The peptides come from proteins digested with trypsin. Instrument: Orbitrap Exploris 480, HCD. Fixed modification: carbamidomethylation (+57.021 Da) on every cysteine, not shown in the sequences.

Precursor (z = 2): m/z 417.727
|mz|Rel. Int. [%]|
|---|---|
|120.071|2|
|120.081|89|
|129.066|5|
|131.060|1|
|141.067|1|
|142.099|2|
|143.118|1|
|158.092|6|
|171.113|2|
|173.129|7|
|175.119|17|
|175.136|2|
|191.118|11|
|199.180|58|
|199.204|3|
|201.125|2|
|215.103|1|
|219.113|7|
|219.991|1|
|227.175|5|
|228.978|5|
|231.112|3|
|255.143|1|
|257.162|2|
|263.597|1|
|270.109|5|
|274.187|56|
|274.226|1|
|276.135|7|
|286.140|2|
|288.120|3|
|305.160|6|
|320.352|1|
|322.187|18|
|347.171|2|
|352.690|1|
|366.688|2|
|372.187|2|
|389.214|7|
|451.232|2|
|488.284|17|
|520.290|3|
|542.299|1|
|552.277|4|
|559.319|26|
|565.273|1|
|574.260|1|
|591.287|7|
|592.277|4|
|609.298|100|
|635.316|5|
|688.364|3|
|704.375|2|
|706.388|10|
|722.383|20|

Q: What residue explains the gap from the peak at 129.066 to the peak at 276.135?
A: The observed gap, 147.069, agrees with the residue mass of phenylalanine (F), 147.068.

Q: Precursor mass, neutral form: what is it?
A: 833.439 Da, the result of (m/z minus 1.00728) times 2.

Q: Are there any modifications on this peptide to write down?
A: None.

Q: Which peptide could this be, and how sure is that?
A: GAFAVDVR
Certainty: 99%
Alternative assignments: none found

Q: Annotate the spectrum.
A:
  120.081 F immonium
  129.066 b2
  143.118 int. AV-CO
  158.092 y1-NH3
  171.113 int. AV
  175.119 y1
  191.118 int. AF-CO
  215.103 int. VD
  219.113 int. AF
  257.162 y2-NH3
  274.187 y2
  276.135 b3
  286.140 int. AVD
  347.171 b4
  372.187 y3-NH3
  389.214 y3
  488.284 y4
  542.299 y5-NH3
  559.319 y5
  706.388 y6

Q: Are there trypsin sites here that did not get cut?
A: No missed cleavages.

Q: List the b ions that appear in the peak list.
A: b2, b3 and b4.